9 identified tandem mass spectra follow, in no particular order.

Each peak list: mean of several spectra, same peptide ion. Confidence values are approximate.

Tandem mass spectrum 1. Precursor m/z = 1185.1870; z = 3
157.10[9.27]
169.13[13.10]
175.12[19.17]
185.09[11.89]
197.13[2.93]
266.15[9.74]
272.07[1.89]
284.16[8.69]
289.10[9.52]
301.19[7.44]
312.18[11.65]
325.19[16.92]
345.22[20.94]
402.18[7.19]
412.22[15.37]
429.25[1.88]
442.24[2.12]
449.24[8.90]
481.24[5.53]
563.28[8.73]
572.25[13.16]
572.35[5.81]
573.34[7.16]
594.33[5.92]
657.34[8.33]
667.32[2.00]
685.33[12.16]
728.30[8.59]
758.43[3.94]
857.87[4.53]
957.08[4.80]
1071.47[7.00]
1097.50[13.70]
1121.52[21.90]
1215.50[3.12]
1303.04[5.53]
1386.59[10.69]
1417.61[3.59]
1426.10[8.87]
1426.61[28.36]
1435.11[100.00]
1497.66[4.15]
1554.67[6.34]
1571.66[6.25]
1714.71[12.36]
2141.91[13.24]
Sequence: SPVQC(cam)LPPASSGC(cam)APSSGVC(cam)GPSSEGGC(cam)FLNHHR, probability 0.90
Molecular formula: C145H225N47O50S4 | Explained intensity: 79%
Annotation: 157.10 a2; 169.13 PV-CO internal; 175.12 y1; 185.09 b2; 197.13 PV internal; 266.15 b3-H2O; 284.16 b3; 289.10 QC(cam) internal; 312.18 y2; 325.19 PVQ internal; 402.18 QC(cam)L internal; 412.22 b4; 449.24 y3; 563.28 y4; 572.25 b5; 657.34 a6; 667.32 b6-H2O; 685.33 b6; 857.87 y15++; 1071.47 y20++; 1097.50 y9; 1215.50 y23++; 1386.59 y27++; 1426.10 y28-H2O++; 1426.61 y28-NH3++; 1435.11 y28++; 1497.66 y13; 1554.67 y14; 1571.66 y30++; 1714.71 y15; 2141.91 y20

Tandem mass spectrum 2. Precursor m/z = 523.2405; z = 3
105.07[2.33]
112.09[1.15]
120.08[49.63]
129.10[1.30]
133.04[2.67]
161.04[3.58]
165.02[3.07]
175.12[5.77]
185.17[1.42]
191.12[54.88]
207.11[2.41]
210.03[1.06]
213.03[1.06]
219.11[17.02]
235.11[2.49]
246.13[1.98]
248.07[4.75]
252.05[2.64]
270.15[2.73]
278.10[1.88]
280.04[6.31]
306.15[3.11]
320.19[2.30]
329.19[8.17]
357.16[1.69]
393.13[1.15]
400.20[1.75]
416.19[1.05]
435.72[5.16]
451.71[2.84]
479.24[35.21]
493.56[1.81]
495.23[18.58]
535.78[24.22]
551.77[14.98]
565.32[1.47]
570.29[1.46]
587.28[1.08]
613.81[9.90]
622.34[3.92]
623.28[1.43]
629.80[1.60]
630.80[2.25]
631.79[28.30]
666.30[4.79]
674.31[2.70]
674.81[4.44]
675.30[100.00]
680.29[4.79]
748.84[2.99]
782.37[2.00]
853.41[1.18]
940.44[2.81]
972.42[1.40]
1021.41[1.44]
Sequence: AFSC(cam)GSYLNQHQR, probability 0.90
Molecular formula: C66H98N22O21S | Explained intensity: 63% | Source protein: Zinc finger protein 527 (ZNF527, Q8NB42) | Location: 534-546
Annotation: 112.09 R-NH3 immonium; 120.08 F immonium; 133.04 C(cam) immonium; 175.12 y1; 191.12 a2; 207.11 FS-CO internal; 219.11 b2; 235.11 FS internal; 248.07 SC(cam) internal; 306.15 b3; 551.77 y9++; 623.28 y10-NH3++; 631.79 y10++; 666.30 y11-H2O++; 675.30 y11++; 748.84 y12++

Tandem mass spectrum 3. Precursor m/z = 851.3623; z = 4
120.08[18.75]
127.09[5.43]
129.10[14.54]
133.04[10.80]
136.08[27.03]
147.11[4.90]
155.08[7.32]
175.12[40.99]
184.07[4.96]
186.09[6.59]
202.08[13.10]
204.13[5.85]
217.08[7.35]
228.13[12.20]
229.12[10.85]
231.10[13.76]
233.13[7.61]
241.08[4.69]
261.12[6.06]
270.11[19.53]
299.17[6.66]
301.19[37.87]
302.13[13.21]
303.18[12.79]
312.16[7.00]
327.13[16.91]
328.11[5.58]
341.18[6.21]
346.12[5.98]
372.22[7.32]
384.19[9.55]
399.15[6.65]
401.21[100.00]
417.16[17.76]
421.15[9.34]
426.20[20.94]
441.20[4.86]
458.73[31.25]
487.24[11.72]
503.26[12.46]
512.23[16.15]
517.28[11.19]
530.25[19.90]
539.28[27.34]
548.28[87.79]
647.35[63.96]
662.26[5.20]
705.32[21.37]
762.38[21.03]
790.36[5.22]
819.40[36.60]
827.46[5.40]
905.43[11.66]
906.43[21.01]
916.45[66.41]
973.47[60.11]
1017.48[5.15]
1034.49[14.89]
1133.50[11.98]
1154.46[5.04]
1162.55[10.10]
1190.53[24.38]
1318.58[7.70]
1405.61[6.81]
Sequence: LDTEAPYC(cam)GPSSYNQGQESGAGC(cam)GPGDVFPER, probability 0.90
Molecular formula: C142H208N40O54S2 | Explained intensity: 74% | Source protein: Keratinocyte proline-rich protein (KPRP, Q5T749) | Location: 523-554
Annotation: 120.08 F immonium; 127.09 GP-CO internal; 133.04 C(cam) immonium; 136.08 Y immonium; 155.08 GP internal; 175.12 y1; 186.09 QG internal; 217.08 DT internal; 229.12 b2; 231.10 TE internal; 233.13 PY-CO internal; 261.12 PY internal; 270.11 PGD internal; 302.13 TEA internal; 312.16 b3-H2O; 327.13 GPGD internal; 328.11 DTE-H2O internal; 346.12 DTE internal; 384.19 y3-NH3; 401.21 y3; 417.16 DTEA internal; 421.15 PYC(cam) internal; 441.20 b4-H2O; 458.73 y8++; 487.24 y9++; 512.23 b5-H2O; 530.25 b5; 548.28 y4; 647.35 y5; 662.26 PYC(cam)GPS internal; 762.38 y6; 790.36 b7; 819.40 y7; 916.45 y8; 973.47 y9; 1133.50 y10; 1190.53 y11; 1318.58 y13; 1405.61 y14

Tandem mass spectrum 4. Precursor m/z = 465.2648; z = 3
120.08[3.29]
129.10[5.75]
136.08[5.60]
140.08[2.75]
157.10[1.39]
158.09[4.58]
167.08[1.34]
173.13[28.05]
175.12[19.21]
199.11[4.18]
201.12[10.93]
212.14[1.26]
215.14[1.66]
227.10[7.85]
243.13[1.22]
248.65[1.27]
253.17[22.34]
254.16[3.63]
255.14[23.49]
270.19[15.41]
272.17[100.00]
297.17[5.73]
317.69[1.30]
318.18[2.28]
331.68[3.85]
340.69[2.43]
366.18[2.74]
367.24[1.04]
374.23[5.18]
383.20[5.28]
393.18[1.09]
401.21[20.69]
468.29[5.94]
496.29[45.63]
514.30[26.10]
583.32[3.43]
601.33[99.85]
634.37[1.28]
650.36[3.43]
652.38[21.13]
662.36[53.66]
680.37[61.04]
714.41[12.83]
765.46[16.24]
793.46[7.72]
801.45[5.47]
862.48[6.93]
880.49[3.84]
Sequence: LRPEPSISLEPR, probability 0.99
Molecular formula: C61H104N18O19 | Explained intensity: 94%
Annotation: 158.09 y1-NH3; 173.13 SI-CO internal; 175.12 y1; 199.11 PE-CO internal; 201.12 SI internal; 215.14 LE-CO internal; 227.10 PE internal; 243.13 LE internal; 248.65 b4++; 253.17 b2-NH3; 254.16 y2-H2O; 255.14 y2-NH3; 270.19 b2; 272.17 y2; 297.17 b5++; 331.68 b6-H2O++; 340.69 b6++; 367.24 b3; 383.20 y3-H2O; 401.21 y3; 468.29 a4; 496.29 b4; 514.30 y4; 583.32 y5-H2O; 601.33 y5; 652.38 a6; 662.36 b6-H2O; 680.37 b6; 714.41 y6; 765.46 a7; 793.46 b7; 801.45 y7; 862.48 b8-H2O; 880.49 b8

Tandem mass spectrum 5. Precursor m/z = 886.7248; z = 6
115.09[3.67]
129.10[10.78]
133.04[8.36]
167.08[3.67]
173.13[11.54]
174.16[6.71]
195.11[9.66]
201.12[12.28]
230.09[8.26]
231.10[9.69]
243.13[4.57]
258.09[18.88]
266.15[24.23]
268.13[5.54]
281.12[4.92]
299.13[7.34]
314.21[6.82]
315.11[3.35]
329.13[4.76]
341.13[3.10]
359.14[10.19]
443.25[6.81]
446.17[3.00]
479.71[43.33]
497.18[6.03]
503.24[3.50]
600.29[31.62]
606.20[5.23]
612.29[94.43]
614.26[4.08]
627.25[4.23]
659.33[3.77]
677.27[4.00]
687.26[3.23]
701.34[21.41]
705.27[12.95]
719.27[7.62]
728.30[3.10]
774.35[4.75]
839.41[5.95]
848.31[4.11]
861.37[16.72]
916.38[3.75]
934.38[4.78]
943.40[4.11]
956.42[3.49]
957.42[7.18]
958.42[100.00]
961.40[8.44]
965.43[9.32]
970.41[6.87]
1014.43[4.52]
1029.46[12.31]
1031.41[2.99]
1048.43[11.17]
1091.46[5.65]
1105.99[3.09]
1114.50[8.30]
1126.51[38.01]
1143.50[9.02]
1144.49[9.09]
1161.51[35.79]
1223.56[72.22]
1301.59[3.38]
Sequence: SLLESEDC(cam)NLPSNPC(cam)ATTNAC(cam)SKPIGPC(cam)LSNPC(cam)TSC(cam)VPPAPC(cam)TPC(cam)APR, probability 0.90
Molecular formula: C215H348N64O77S8 | Explained intensity: 83% | Source protein: Keratin, type I cuticular Ha1 (KRT31, Q15323) | Location: 358-405
Annotation: 133.04 C(cam) immonium; 173.13 a2; 195.11 PP internal; 201.12 b2; 230.09 PC(cam)-CO internal; 243.13 LE internal; 258.09 PC(cam) internal; 266.15 PPA internal; 281.12 PSN-H2O internal; 299.13 PSN internal; 314.21 b3; 315.11 GPC(cam) internal; 329.13 PC(cam)A internal; 341.13 PC(cam)T-H2O internal; 359.14 PC(cam)T internal; 443.25 b4; 446.17 PC(cam)TS internal; 479.71 y8++; 503.24 y4; 600.29 y5; 606.20 PC(cam)TSC(cam) internal; 612.29 y11++; 627.25 PSNPC(cam)A internal; 659.33 b6; 687.26 PC(cam)TPC(cam)A internal; 701.34 y6; 705.27 PC(cam)TSC(cam)V internal; 774.35 b7; 861.37 y7; 916.38 b8-H2O; 934.38 b8; 958.42 y8; 1029.46 y9; 1048.43 b9; 1126.51 y10; 1143.50 b10-H2O; 1144.49 b10-NH3; 1161.51 b10; 1223.56 y11

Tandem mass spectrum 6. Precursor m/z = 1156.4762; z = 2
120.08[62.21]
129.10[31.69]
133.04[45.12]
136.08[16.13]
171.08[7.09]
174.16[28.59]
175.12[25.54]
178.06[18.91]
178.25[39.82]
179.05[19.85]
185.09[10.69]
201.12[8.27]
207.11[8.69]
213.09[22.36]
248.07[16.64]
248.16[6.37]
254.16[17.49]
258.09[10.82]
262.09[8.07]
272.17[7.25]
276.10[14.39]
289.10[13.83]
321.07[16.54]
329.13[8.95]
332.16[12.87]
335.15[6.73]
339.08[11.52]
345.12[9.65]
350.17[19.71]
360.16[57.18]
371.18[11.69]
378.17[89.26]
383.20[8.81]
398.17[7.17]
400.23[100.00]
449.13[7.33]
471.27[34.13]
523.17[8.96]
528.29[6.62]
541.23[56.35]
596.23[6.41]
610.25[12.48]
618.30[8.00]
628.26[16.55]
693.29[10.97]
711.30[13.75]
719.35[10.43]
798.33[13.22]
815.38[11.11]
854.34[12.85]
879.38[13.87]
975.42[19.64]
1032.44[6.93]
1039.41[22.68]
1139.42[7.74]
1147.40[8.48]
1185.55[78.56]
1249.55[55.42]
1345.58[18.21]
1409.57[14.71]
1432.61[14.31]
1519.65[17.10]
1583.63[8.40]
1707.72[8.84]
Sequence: (ac)-TSFYSTSSC(cam)PLC(cam)C(cam)TM(ox)APGAR, probability 0.99
Molecular formula: C94H146N26O34S4 | Explained intensity: 74%
Annotation: 120.08 F immonium; 133.04 C(cam) immonium; 136.08 Y immonium; 175.12 y1; 213.09 b2-H2O; 248.07 SC(cam) internal; 258.09 C(cam)P internal; 262.09 C(cam)T internal; 321.07 C(cam)C(cam) internal; 345.12 SC(cam)P internal; 350.17 a3; 360.16 b3-H2O; 371.18 C(cam)PL internal; 378.17 b3; 383.20 y4-NH3; 398.17 SFY internal; 400.23 y4; 471.27 y5; 541.23 b4; 610.25 b5-H2O; 618.30 y6; 628.26 b5; 711.30 b6-H2O; 719.35 y7; 798.33 b7-H2O; 815.38 y8-CH4SO; 879.38 y8; 975.42 y9-CH4SO; 1039.41 y9; 1185.55 y11-CH4SO; 1249.55 y11; 1345.58 y12-CH4SO; 1409.57 y12; 1432.61 y13-CH4SO; 1519.65 y14-CH4SO; 1583.63 y14; 1707.72 y16-CH4SO

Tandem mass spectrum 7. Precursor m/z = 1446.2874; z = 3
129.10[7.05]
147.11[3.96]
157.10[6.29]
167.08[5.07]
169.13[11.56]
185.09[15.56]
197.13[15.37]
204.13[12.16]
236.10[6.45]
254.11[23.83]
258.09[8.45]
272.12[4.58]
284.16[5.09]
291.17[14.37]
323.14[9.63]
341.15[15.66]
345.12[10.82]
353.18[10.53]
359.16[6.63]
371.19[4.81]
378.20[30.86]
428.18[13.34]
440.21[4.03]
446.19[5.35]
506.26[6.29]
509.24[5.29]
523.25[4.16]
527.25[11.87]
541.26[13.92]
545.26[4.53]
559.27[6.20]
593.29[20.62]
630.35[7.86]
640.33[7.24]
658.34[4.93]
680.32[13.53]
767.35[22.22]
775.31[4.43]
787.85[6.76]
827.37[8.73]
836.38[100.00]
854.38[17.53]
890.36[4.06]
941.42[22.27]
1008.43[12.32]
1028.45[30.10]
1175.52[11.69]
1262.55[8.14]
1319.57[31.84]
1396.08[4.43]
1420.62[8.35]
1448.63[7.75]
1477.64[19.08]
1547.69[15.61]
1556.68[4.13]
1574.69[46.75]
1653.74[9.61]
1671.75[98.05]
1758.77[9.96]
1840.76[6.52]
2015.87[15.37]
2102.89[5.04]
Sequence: VPSSSSISSSSGSPYHPC(cam)GSASQSPC(cam)SPPGTGSFSSSSSSQSSGK, probability 0.99
Molecular formula: C174H270N52O74S2 | Explained intensity: 89%
Annotation: 129.10 y1-H2O; 147.11 y1; 157.10 PS-CO internal; 167.08 PS-H2O internal; 169.13 a2; 185.09 PS internal; 197.13 b2; 204.13 y2; 254.11 PSS-H2O internal; 258.09 PC(cam) internal; 272.12 PSS internal; 284.16 b3; 291.17 y3; 345.12 SPC(cam) internal; 353.18 b4-H2O; 359.16 PSSS internal; 371.19 b4; 378.20 y4; 440.21 b5-H2O; 446.19 PSSSS internal; 506.26 y5; 527.25 b6-H2O; 545.26 b6; 559.27 PSSSSI internal; 593.29 y6; 630.35 a7; 640.33 b7-H2O; 658.34 b7; 680.32 y7; 767.35 y8; 787.85 y17++; 827.37 y18-H2O++; 836.38 y18++; 854.38 y9; 941.42 y10; 1008.43 y21++; 1028.45 y11; 1175.52 y12; 1262.55 y13; 1319.57 y14; 1420.62 y15; 1477.64 y16; 1547.69 b16; 1556.68 y17-H2O; 1574.69 y17; 1653.74 y18-H2O; 1671.75 y18; 1758.77 y19; 2015.87 y21; 2102.89 y22

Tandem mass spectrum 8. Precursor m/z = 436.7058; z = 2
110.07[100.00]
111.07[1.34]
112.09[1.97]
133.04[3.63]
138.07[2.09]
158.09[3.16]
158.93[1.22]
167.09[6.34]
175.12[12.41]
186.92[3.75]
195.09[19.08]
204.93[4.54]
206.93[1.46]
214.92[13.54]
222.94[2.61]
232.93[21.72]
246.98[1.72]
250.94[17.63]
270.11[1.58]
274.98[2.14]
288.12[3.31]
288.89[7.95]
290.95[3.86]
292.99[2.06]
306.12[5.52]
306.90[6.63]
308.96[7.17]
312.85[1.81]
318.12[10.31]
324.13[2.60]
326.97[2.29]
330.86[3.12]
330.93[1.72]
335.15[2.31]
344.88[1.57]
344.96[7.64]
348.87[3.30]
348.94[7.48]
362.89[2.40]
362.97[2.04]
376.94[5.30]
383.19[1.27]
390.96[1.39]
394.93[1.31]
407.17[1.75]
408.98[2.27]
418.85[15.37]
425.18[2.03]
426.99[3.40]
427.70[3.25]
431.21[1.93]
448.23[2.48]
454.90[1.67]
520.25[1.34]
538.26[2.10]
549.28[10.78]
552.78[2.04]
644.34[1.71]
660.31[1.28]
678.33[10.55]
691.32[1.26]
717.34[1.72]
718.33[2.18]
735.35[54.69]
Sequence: HGETLC(cam)R, probability 0.99
Molecular formula: C34H57N13O12S | Explained intensity: 61%
Annotation: 110.07 H immonium; 112.09 R-NH3 immonium; 133.04 C(cam) immonium; 158.09 y1-NH3; 167.09 a2; 175.12 y1; 195.09 b2; 270.11 GET-H2O internal; 288.12 GET internal; 306.12 b3-H2O; 318.12 y2-NH3; 324.13 b3; 335.15 y2; 407.17 b4-H2O; 425.18 b4; 427.70 parent-H2O++; 431.21 y3-NH3; 448.23 y3; 520.25 b5-H2O; 538.26 b5; 549.28 y4; 660.31 y5-H2O; 678.33 y5; 717.34 y6-H2O; 718.33 y6-NH3; 735.35 y6

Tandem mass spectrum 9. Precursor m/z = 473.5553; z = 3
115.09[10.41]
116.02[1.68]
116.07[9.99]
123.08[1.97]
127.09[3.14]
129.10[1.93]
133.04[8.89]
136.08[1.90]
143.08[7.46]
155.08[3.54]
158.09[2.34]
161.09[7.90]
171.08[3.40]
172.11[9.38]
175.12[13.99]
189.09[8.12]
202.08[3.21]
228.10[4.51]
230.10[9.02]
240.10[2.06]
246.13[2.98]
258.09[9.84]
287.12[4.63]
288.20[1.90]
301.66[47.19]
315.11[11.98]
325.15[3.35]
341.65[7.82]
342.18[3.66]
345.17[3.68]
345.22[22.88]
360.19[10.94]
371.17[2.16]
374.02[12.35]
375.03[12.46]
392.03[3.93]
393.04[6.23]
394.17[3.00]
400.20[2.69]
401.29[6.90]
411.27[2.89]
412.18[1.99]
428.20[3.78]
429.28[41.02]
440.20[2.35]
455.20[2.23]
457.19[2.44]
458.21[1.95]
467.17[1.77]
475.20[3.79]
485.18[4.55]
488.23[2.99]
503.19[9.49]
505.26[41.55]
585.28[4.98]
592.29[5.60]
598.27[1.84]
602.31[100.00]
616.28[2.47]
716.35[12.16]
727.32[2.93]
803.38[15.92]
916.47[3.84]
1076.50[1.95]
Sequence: STGPC(cam)ISNPC(cam)GLR, probability 0.99
Molecular formula: C56H95N19O20S2 | Explained intensity: 66% | Source protein: Keratin, type I cuticular Ha3-I (KRT33A, O76009) | Location: 381-393
Annotation: 127.09 GP-CO internal; 133.04 C(cam) immonium; 155.08 GP internal; 158.09 y1-NH3; 161.09 a2; 171.08 b2-H2O; 175.12 y1; 189.09 b2; 202.08 SN internal; 228.10 b3-H2O; 230.10 PC(cam)-CO internal; 258.09 PC(cam) internal; 288.20 y2; 301.66 y5++; 315.11 GPC(cam) internal; 325.15 b4-H2O; 345.22 y3; 371.17 PC(cam)I internal; 428.20 GPC(cam)I internal; 458.21 PC(cam)IS internal; 475.20 a5; 485.18 b5-H2O; 488.23 y4-NH3; 503.19 b5; 505.26 y4; 585.28 y5-NH3; 598.27 b6-H2O; 602.31 y5; 616.28 b6; 716.35 y6; 803.38 y7; 916.47 y8; 1076.50 y9

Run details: The biological source of the sample is Homo sapiens. Fragmentation was done with HCD.